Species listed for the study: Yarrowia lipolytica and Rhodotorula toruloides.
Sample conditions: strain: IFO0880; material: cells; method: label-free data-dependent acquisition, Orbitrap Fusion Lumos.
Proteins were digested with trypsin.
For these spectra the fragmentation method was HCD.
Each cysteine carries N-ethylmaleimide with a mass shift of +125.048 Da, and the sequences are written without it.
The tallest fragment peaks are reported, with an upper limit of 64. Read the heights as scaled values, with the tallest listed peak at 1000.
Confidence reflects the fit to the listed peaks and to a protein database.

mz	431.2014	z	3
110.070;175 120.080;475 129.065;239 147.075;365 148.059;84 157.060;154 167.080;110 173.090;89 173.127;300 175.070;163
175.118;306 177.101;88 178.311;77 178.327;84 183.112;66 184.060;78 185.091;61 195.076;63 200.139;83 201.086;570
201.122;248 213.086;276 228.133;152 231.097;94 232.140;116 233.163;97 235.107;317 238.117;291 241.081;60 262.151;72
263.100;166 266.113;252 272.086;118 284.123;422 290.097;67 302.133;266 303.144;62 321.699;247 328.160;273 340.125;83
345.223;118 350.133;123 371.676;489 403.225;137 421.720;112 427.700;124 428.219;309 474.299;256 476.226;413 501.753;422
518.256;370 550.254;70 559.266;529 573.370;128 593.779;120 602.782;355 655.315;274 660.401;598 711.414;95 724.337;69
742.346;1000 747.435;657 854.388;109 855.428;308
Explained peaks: y1+ (175.118), y3+ (403.225), y4+ (518.256), y5+ (655.315), y5++ (328.160), y6+ (742.346), y6++ (371.676), y7+ (855.428), y7++ (428.219), y8++ (501.753), y9++ (559.266), y10++ (602.782), b2+ (175.070), b3+ (290.097), b5+ (550.254), y6-H2O+ (724.337), y10-H2O++ (593.779), b2-H2O+ (157.060), b3-H2O+ (272.086), a2+ (147.075), IS-CO internal (173.127), IS-H2O internal (183.112), IS internal (201.122), DF-CO internal (235.107), DF internal (263.100), SHD internal (340.125), SDF internal (350.133), imm. H (110.070), imm. F (120.080)
Peptide: SSDFISHDLDR
Reliability: firm
Modified residues: none
Calculated monoisotopic mass: 1290.5840 Da
Mass error: -1.3 ppm
Neutral mass: 1290.582 Da
Stretches of unproven order: L9-D10